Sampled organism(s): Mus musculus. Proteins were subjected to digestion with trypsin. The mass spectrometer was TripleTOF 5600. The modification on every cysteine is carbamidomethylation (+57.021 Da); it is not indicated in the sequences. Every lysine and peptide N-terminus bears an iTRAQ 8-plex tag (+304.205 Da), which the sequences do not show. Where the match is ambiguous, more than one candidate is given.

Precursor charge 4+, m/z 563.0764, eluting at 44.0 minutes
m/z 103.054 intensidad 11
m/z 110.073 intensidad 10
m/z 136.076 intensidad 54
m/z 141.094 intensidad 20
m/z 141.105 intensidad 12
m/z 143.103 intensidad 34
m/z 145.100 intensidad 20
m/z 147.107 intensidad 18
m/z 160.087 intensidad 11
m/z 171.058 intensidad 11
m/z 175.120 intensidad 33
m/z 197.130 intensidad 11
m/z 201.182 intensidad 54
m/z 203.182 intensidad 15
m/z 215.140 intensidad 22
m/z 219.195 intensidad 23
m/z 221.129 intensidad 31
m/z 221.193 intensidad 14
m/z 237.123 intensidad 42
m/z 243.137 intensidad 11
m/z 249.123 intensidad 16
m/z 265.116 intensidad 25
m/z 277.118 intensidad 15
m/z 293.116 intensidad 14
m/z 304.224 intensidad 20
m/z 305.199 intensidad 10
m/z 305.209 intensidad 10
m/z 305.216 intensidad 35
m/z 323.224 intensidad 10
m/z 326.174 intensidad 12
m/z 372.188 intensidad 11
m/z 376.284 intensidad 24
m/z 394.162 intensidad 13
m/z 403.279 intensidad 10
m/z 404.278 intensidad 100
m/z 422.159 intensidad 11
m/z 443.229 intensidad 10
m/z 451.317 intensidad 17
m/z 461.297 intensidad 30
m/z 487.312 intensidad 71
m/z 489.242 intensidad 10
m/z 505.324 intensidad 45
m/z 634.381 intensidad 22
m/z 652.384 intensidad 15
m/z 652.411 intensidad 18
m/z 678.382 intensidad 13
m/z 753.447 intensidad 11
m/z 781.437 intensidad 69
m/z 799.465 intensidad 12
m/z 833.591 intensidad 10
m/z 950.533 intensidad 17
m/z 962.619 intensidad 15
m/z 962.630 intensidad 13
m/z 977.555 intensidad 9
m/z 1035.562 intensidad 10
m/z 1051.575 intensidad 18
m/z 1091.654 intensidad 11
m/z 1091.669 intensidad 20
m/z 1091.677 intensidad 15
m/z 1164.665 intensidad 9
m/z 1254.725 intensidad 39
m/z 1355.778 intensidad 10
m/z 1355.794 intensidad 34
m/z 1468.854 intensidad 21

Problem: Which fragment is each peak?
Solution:
* 136.076 = Y immonium
* 175.120 = y1+
* 305.209 = cleaved tag
* 376.284 = a1+
* 394.162 = internal-TYE
* 404.278 = b1+
* 487.312 = b2-H2O+
* 505.324 = b2+
* 634.381 = b3-H2O+
* 753.447 = a4+
* 781.437 = b4+
* 799.465 = y10++
* 833.591 = y4+
* 962.630 = y5+
* 977.555 = b6-H2O+
* 1091.669 = y6+
* 1254.725 = y7+
* 1355.778 = y8+
* 1468.854 = y9+

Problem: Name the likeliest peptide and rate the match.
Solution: VTFELTYEELLKR (near certain)

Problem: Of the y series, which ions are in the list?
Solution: y1, y4, y5, y6, y7, y8, y9 and y10.

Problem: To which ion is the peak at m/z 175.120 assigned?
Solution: The peak at m/z 175.120 is the ion y1+, which here means the last residue (R), charge 1+.